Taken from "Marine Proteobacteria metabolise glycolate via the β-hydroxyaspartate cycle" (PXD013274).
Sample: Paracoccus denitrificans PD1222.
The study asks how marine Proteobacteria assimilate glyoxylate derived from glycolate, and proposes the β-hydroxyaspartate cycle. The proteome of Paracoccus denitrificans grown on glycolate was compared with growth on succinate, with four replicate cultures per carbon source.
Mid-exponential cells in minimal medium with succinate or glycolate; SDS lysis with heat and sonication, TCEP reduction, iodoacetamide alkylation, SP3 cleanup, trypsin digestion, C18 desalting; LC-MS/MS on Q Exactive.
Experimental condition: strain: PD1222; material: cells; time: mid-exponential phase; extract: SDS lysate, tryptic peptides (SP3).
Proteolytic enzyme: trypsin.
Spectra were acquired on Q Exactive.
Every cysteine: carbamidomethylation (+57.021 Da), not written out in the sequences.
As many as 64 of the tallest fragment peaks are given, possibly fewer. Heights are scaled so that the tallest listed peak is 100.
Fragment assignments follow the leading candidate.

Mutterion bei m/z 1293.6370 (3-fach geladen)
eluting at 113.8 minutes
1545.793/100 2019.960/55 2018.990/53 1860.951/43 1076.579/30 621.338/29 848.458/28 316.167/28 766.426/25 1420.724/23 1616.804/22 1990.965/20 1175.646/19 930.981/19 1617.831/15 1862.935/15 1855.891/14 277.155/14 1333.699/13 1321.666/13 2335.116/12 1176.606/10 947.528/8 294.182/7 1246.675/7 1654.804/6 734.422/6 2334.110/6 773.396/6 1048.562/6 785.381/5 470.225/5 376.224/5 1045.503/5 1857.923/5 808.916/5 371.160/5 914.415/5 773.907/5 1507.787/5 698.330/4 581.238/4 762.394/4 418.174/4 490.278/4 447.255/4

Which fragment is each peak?
y2 +FK = 294.182, y6 = 621.338, y7 +I = 734.422, y8 +N = 848.458, y9 +V = 947.528, y10 +E = 1076.579, y11 +V = 1175.646, y12 +A = 1246.675, y13 +S = 1333.699, y15 +PD = 1545.793, y15^2 = 773.396, y16 +A = 1616.804, y16^2 = 808.916, y18 +PF = 1860.951, y18^2 = 930.981, b2 +LY = 277.155, b3 +V = 376.224, b4 +A = 447.255, b6 +YR = 766.426, b9 +PGQ = 1048.562, b12 +SGE = 1321.666, b13 +V = 1420.724, b15 +SF = 1654.804, b18 +SGG = 1855.891, b19 +Y = 2018.990, b22 +PFA = 2334.110, b36-18^2 = 1857.923, a19 = 1990.965, internal PFA = 316.167, internal APDS = 371.160, internal PDSAV = 470.225, internal VAYR = 490.278, b22 13C = 2335.116

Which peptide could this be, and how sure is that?
LYVAYRPGQSGEVSFSGGYPFAPDSAVEVNIGGNVFK (very high, 99%)

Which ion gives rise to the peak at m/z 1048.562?
It is b9 at m/z 1048.562: the first 9 residues (LYVAYRPGQ), charge 1+.